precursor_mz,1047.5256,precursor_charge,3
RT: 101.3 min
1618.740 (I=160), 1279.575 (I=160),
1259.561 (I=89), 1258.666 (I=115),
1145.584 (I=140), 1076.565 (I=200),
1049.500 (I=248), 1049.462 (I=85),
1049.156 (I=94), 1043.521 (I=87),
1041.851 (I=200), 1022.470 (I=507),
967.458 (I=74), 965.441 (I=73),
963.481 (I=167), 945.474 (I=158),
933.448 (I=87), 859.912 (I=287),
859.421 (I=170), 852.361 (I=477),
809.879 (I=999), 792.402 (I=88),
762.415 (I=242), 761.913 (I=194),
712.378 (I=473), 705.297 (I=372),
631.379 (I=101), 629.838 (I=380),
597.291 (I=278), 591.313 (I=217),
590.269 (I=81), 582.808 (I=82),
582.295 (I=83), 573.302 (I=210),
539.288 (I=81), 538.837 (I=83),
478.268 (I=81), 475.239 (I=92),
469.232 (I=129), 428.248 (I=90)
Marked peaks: b4 at 428.248 | int. PELE at 469.232 | y3 at 475.239 | b5-H2O at 573.302 | y4 at 590.269 | b5 at 591.313 | int. PELEQ at 597.291 | y5 at 705.297 | y13^2+ at 809.879 | y6 at 852.361 | y14^2+ at 859.421 | b9-H2O at 945.474 | b9 at 963.481 | y7 at 965.441 | y8 at 1022.470 | prec-NH3^3+ at 1041.851 | b10 at 1076.565 | b11-H2O at 1145.584 | b12-H2O at 1258.666 | y10 at 1279.575 | y13 at 1618.740
Candidate sequences:
1) IINSYAETAISLFVPELEQGLFDDNWR	secure, 99%
Formula: C144H214N34O45
Monoisotopic mass: 3139.5502 Da
Precursor error: +1.5 ppm
Cleavages seen: 13 of 26
Residues the ladder does not order: I1-S4, A6-A9, S11-F13, P15-L17, E18-Q19, N25-R27

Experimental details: Origin (species): Adineta vaga. Experimental condition: material: whole animal soluble protein extract. Protease used: trypsin. The instrument was timsTOF Pro.